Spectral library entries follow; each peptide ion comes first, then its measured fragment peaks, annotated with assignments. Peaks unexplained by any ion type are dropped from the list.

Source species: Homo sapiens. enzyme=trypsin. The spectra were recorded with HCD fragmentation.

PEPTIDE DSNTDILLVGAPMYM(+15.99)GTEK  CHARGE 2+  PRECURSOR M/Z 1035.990
216.099   90 NT internal
331.125   85 NTD internal
400.147   115 b4-H2O
418.155   229 b4
434.226   106 y4
444.207   61 NTDI internal
515.174   292 b5-H2O
516.162   62 b5-NH3
533.184   532 b5
581.262   61 y5
628.257   156 b6-H2O
629.236   64 b6-NH3
646.265   437 b6
741.336   84 b7-H2O
759.351   321 b7
855.416   89 b8-NH3
872.436   140 b8
908.416   337 y8-CH4SO
972.414   726 y8
1043.448   222 y9
1100.475   999 y10
1135.549   119 y11-CH4SO
1199.541   579 y11
1312.623   376 y12
1361.711   163 y13-CH4SO
1425.713   345 y13
1538.795   131 y14
Est. probability: 95%

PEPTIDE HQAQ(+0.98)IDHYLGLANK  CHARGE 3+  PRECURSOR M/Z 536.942
110.072   999 immonium H
129.102   884 y1-H2O
130.086   173 y1-NH3
136.076   265 immonium Y
147.113   273 y1
201.124   130 ID-CO internal
229.118   56 ID internal
242.150   65 GLA internal
243.146   41 y2-H2O
244.129   96 y2-NH3
248.115   72 b2-H2O
249.098   238 b2-NH3
261.155   250 y2
266.125   362 b2
277.154   42 YL internal
319.151   46 b3-H2O
332.193   152 y3
416.191   426 b7^2
445.277   44 y4
458.254   106 y8^2
466.205   120 b4
497.723   266 b8^2
502.302   399 y5
530.942   79 precursor-H2O^3
531.273   100 precursor-NH3^3
554.264   108 b9^2
572.310   48 y10^2
579.290   59 b5
582.775   203 b10^2
598.359   44 y6-NH3
615.383   524 y6
639.318   102 b11^2
663.350   41 y12-H2O^2
672.353   176 y12^2
674.839   79 b12^2
694.314   465 b6
727.378   68 y13-H2O^2
727.871   129 y13-NH3^2
736.383   58 y13^2
778.450   323 y7
831.370   162 b7
915.500   50 y8
Est. probability: 99%

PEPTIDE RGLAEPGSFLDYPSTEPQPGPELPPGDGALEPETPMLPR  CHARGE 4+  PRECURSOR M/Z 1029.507
136.076   21 immonium Y
175.119   28 y1
185.092   14 PS internal
199.107   64 TP internal
213.087   16 TE-H2O internal
226.119   19 PQ internal
227.102   124 EP internal
229.100   15 PM internal
231.098   16 TE internal
243.134   34 EL internal
255.146   16 y2-NH3
270.108   11 PGD internal
272.171   182 y2
284.123   21 EPG internal
307.178   25 y5^2
310.140   16 TEP-H2O internal
328.150   106 TEP internal
340.187   15 PEL internal
342.185   11 PML internal
348.696   24 y6-H2O^2
367.161   60 PPGD internal
381.177   27 PGPE internal
385.255   39 y3
398.250   27 b4
415.183   37 PSTE internal
424.181   45 PPGDG internal
461.744   51 y8-H2O^2
470.749   295 y8^2
494.262   61 PGPEL internal
499.297   11 a5
516.297   30 y4
527.294   159 b5
535.270   11 y9^2
572.292   19 b11^2
613.349   376 y5
617.289   26 PGSFLD internal
640.292   46 PSTEPQ internal
653.823   24 b12^2
669.326   14 PETPML internal
702.346   20 b13^2
714.396   178 y6
768.399   27 b8
825.428   12 y7-H2O
830.408   11 y16-NH3^2
838.919   69 y16^2
843.434   49 y7
851.902   27 b16-H2O^2
852.405   34 b16-NH3^2
860.912   20 b16^2
861.417   36 b16^2 isotope
915.467   46 b9
922.476   15 y8-H2O
940.491   999 y8
973.462   20 b18^2
973.964   27 b18^2 isotope
1051.518   19 y9-H2O
1069.533   123 y9
1085.536   24 y21^2
1143.577   104 b11
1182.618   35 y10
1198.106   18 y23^2
1220.102   49 b23^2
1220.594   88 b23^2 isotope
1306.643   108 b12
1458.696   12 b29-NH3^2
1467.206   27 b29^2
1588.263   16 b31^2
1720.816   41 b16
1945.925   12 b18
Est. probability: 99%

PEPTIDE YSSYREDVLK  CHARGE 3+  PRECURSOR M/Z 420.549
102.055   18 immonium E
129.103   212 y1-H2O
130.087   159 y1-NH3
136.076   999 immonium Y
147.113   239 y1
223.108   113 a2
242.186   14 y2-H2O
251.103   32 b2
260.197   64 y2
359.265   44 y3
461.754   23 y7^2
505.270   148 y8^2
539.781   21 y9-H2O^2
548.786   395 y9^2
901.371   14 b7
Est. probability: 99%